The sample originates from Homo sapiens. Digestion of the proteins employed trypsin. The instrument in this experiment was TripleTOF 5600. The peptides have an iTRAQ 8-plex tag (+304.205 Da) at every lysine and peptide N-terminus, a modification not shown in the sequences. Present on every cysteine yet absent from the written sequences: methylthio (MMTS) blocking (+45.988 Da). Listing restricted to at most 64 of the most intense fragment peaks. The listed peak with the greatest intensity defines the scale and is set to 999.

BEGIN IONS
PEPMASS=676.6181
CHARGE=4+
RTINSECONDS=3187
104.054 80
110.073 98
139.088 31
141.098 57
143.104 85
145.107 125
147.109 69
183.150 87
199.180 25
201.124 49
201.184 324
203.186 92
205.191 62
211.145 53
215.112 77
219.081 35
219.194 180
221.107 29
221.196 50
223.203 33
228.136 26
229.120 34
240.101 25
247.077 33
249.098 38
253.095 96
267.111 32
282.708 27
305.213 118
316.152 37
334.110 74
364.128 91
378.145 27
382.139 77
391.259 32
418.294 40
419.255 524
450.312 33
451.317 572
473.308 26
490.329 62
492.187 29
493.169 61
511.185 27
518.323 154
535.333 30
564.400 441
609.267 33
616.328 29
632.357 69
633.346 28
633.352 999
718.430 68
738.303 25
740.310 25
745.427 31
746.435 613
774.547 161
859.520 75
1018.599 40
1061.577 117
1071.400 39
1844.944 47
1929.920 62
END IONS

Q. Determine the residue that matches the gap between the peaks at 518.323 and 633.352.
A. The two peaks differ by 115.029; this matches aspartate (D), residue mass 115.027.

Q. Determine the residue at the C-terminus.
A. Lysine, symbol K.

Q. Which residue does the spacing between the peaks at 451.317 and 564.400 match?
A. With a residue mass of 113.084, leucine or isoleucine (L/I) matches the gap of 113.083.

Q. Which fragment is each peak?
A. 633.352 = b3 | 746.435 = b4 | 451.317 = y1 | 419.255 = b1 | 564.400 = y2 | 774.547 = y4 | 518.323 = b2 | 305.213 = whole tag | 1061.577 = b7 | 110.073 = H immonium | 253.095 = HD internal | 364.128 = EHD-H2O internal | 183.150 = PI-CO internal | 104.054 = M immonium | 382.139 = EHD internal | 859.520 = b5 | 1929.920 = b14 | 490.329 = a2 | 211.145 = PI internal | 201.124 = LS internal | 1844.944 = y13 | 1018.599 = y6 | 316.152 = LSD internal | 219.081 = DM-CO internal | 229.120 = DL internal | 247.077 = DM internal | 391.259 = a1 | 616.328 = b3-NH3 | 282.708 = y2 2+ | 228.136 = VQ internal

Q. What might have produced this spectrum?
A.
1. NVDLLSDMVQEHDEPILK - very high, 99%

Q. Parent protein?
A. Nucleosome assembly protein 1-like 1 (NAP1L1, P55209), residues 177 to 194.

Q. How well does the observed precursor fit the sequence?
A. We calculate m/z 676.6175, so the error is +0.8 ppm.